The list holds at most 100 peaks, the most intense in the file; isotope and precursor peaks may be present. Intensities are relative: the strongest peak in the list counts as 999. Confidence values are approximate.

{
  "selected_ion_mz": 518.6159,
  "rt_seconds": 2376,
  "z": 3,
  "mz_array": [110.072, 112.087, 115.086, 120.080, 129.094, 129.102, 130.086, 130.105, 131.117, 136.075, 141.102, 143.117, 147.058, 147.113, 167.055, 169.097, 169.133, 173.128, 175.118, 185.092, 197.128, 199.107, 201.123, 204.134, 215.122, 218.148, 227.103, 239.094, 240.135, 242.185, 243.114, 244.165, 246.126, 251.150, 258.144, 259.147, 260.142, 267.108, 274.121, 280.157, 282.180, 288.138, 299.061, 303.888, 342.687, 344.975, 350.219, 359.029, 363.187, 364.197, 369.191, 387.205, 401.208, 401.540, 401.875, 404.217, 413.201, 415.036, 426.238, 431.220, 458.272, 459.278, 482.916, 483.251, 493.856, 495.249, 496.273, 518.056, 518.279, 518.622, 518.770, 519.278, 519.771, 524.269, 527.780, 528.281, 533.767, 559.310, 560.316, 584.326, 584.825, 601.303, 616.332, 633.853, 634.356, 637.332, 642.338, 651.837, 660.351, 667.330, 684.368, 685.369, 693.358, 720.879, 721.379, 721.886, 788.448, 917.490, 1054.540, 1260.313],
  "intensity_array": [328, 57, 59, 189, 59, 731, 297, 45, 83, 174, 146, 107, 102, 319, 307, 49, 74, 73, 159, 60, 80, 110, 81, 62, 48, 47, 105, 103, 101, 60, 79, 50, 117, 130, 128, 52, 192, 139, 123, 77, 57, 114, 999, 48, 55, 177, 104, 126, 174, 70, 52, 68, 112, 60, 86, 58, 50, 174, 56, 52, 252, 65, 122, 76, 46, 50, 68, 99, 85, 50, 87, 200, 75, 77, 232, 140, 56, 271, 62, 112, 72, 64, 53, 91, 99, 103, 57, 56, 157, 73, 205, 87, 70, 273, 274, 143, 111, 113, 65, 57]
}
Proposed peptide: LC(pam)VLHEKTPVSEK
Estimated probability: 0.90
Elemental formula: C68H116N18O21S
Intensity explained: 40%
Bond coverage: 10 of 12
Order not shown by the fragments: P9-V10, S11-E12
Annotation: imm(H) = 110.07, y1-H2O = 129.10, y1-NH3 = 130.09, y1-H2O 13C = 130.11, y1 = 147.11, y2-H2O = 258.14, y2-H2O 13C = 259.15, a2 = 260.14, y5++ = 280.16, b2 = 288.14, int. VLH = 350.22, y3 = 363.19, b3-H2O = 369.19, b3 = 387.21, int. PVSE = 413.20, y9++ = 527.78, y9++ 13C = 528.28, y5 = 559.31, y5 13C = 560.32, y10++ = 584.33, y10++ 13C = 584.83, y11++ = 633.85, y11++ 13C = 634.36, y6-H2O = 642.34, y6 = 660.35, y12++ = 720.88, y12++ 13C = 721.38, y12++ 13C2 = 721.89, y7 = 788.45, y8 = 917.49, y9 = 1054.54

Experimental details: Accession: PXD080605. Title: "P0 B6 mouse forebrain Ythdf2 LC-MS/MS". Species: Mus musculus. Sample details: strain: C57BL/6; material: forebrain; time: postnatal day 0; genotype: wild type; treatment: Ythdf2 antibody pull-down; extract: co-immunoprecipitation, in-gel digest. The protease here was trypsin. Acquisition details: instrument Q Exactive Plus, fragmentation HCD.